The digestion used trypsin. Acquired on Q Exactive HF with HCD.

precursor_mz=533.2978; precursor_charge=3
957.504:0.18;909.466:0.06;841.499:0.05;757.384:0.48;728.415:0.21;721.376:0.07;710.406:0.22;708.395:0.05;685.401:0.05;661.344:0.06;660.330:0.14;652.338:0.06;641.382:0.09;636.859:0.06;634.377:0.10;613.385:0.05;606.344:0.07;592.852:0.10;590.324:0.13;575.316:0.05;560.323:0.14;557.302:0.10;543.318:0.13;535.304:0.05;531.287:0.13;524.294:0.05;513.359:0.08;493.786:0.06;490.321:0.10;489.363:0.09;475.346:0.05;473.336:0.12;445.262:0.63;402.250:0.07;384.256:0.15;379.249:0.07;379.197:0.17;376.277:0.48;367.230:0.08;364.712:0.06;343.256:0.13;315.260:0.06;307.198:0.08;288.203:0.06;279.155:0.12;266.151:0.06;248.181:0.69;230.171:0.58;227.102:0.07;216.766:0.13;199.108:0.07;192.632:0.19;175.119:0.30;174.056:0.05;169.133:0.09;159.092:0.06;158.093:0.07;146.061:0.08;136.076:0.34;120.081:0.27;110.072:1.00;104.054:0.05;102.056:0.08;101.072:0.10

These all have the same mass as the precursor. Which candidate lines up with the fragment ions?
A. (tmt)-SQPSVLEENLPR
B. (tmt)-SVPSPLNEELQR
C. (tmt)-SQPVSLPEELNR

Option C. Totals of matched b and y ions: 6 for A, 1 for B and 12 for C.

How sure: 99%
Fragment annotation:
101.07 → imm Q
102.06 → imm E
158.09 → y1-NH3
175.12 → y1
230.17 → cleaved tag
266.15 → y4^2
379.20 → y6^2
402.25 → y3
445.26 → b2
531.29 → y4
613.39 → a4
641.38 → b4
660.33 → y5
710.41 → b5-H2O
728.42 → b5
757.38 → y6
841.50 → b6
957.50 → y8